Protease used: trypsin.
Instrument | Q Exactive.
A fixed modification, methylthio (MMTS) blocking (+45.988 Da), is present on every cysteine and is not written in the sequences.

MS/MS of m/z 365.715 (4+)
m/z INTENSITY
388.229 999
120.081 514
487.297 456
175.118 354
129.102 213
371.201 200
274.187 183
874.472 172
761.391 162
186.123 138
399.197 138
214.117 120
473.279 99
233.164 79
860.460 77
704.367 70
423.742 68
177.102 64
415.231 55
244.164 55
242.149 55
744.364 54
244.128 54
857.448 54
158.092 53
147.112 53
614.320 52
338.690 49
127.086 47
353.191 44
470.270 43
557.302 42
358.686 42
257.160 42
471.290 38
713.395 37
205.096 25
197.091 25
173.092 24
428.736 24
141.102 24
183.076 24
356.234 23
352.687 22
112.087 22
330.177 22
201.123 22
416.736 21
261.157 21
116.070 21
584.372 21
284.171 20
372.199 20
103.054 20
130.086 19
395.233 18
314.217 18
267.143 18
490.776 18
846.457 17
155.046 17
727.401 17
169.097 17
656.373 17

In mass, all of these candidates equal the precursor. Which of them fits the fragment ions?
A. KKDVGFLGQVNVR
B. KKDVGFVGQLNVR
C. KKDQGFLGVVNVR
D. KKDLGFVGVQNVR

C; KKDQGFLGVVNVR.

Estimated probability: 98%
Fragment matches: {"112.087": "immonium R-NH3", "120.081": "immonium F", "129.102": "b2^2", "158.092": "y1-NH3", "175.118": "y1", "177.102": "internal-GF-CO", "186.123": "internal-VN-CO", "205.096": "internal-GF", "214.117": "internal-VN", "233.164": "internal-FL-CO", "244.128": "internal-KD", "257.160": "y2-NH3", "261.157": "internal-FL", "274.187": "y2", "352.687": "b6^2", "371.201": "y3-NH3", "388.229": "y3", "428.736": "b8-H2O^2", "470.270": "y4-NH3", "487.297": "y4", "557.302": "b5", "704.367": "b6", "857.448": "b8-NH3", "874.472": "b8"}